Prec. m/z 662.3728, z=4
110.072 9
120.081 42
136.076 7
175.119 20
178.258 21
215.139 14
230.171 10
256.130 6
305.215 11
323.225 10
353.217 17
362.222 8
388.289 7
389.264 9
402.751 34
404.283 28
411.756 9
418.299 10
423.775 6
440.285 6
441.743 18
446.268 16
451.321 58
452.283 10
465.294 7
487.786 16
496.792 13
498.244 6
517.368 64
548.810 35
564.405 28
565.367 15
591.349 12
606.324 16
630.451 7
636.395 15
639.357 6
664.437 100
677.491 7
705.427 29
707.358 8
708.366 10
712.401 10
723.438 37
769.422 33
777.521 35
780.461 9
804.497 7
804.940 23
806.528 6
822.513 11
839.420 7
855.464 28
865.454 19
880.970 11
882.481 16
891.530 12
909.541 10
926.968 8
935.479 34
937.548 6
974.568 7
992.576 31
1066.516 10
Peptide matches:
* [TMTpro]-VLFIC[Carbamidomethyl]TANVIDTIPEPLRDR (confidence 99%)
Elemental formula: C112[13C]7H197N29[15N]2O34S; Monoisotopic mass: 2645.4535 Da; Matched intensity: 50%; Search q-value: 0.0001; Protein match: Lon protease homolog, mitochondrial (Lonp1, Q8CGK3); Neutral mass: 2645.462 Da; Order taken from the database: V9-I10, T12-I13, P14-D19
Marked peaks: 175.119 -> y_1+ +R, 882.481 -> y_7+, 441.743 -> y_7++, 548.810 -> y_9++ +TI, 606.324 -> y_10++ +D, 712.401 -> y_12++ +VI, 769.422 -> y_13++ +N, 804.940 -> y_14++ +A, 855.464 -> y_15++ +T, 935.479 -> y_16++ +C[Carbamidomethyl], 404.283 -> b_1+ +[TMTpro]-V, 517.368 -> b_2+ +L, 664.437 -> b_3+ +F, 777.521 -> b_4+ +I, 937.548 -> b_5+ +C[Carbamidomethyl], 639.357 -> y_5-NH3+, 865.454 -> y_7-NH3+, 926.968 -> y_16-NH3++, 215.139 -> internal TI, 708.366 -> internal PEPLRD, 120.081 -> imm. F, 305.215 -> tag ion

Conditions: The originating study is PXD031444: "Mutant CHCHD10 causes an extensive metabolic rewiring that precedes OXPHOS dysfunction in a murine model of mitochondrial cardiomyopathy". Biological source: Mus musculus. Sample conditions: material: heart. Digestion of the proteins employed trypsin. For these measurements the instrument was Orbitrap Fusion Lumos and fragmentation was done by HCD.